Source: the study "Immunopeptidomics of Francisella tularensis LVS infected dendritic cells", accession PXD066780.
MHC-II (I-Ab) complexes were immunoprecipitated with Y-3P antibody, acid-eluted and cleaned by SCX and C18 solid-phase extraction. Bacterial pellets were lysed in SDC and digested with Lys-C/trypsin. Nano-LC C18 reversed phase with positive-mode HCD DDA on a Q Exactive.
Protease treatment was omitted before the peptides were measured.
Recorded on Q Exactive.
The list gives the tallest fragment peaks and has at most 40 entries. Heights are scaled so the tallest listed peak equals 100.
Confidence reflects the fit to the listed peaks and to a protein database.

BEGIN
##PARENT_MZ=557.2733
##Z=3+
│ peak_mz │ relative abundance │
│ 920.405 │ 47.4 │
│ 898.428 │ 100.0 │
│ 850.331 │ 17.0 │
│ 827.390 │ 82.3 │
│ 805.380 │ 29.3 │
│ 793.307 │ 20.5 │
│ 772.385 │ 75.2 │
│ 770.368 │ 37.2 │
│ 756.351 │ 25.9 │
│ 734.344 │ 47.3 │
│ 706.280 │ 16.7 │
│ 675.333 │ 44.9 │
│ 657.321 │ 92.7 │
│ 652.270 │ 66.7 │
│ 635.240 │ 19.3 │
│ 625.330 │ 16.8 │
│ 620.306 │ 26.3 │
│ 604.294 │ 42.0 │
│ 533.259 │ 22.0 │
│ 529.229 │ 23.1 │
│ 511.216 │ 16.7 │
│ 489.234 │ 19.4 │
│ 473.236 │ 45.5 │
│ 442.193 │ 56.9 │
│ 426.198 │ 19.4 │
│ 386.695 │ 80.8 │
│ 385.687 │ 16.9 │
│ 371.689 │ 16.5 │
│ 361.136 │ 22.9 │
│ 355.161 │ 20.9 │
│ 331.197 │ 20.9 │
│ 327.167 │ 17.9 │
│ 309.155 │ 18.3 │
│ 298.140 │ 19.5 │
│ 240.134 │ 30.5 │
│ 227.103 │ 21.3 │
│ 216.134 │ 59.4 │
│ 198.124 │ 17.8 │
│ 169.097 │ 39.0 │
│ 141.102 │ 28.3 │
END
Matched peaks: 141.102: AP-CO internal | 169.097: AP internal | 198.124: a3 | 216.134: KS internal | 227.103: PE internal | 240.134: AAP internal | 298.140: PEA internal | 327.167: a4 | 331.197: y3 | 355.161: b4 | 361.136: ASDS internal | 386.695: y8(2+) | 426.198: b5 | 442.193: PAASD internal | 489.234: b11-H2O(2+) | 529.229: PAASDS internal | 533.259: y5 | 604.294: y6 | 657.321: y7-H2O | 675.333: y7 | 756.351: b8 | 772.385: y8 | 827.390: b9 | 898.428: b10
Leading candidate: AGPEAKSDAAPAASDSKP
Certainty: confident, 99%
Formula: C69H112N20O28 | Precursor error: +1.5 ppm | Source protein: Brain acid soluble protein 1 (Basp1, Q91XV3) | Protein positions: 154-171 | Precursor neutral mass: 1668.798 Da | Residues the ladder does not order: A1-E4, K6-D8, S14-D15, S16-P18